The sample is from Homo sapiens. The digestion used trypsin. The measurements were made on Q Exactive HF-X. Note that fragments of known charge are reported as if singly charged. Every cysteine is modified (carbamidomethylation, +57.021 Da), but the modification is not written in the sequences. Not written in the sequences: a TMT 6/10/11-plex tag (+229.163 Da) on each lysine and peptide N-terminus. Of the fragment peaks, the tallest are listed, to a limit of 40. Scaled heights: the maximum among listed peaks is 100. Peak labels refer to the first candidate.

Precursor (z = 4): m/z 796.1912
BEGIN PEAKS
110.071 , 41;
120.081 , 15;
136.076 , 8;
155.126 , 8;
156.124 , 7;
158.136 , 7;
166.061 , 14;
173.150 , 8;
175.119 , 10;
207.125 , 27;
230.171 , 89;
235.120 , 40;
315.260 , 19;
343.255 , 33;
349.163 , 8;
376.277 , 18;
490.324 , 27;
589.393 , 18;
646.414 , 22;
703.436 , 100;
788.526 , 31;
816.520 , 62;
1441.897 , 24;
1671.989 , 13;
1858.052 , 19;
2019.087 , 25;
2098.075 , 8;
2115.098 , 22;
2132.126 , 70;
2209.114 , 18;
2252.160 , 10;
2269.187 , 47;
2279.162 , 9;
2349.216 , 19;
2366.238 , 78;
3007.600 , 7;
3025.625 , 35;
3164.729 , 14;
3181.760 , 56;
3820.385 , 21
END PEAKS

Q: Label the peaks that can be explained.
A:
* 376.277 = y1
* 1441.897 = y7
* 1671.989 = y9
* 1858.052 = y11
* 2132.126 = y13
* 2269.187 = y14
* 2366.238 = y15
* 343.255 = b1
* 490.324 = b2
* 589.393 = b3
* 646.414 = b4
* 703.436 = b5
* 816.520 = b6
* 2115.098 = y13-NH3
* 2252.160 = y14-NH3
* 2349.216 = y15-NH3
* 315.260 = a1
* 788.526 = a6
* 3181.760 = p
* 207.125 = internal-PH-CO
* 235.120 = internal-PH
* 349.163 = internal-PHN
* 110.071 = imm. H
* 120.081 = imm. F
* 136.076 = imm. Y
* 230.171 = whole tag

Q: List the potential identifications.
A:
1) IFVGGIPHNCGETELREYFKK [near certain]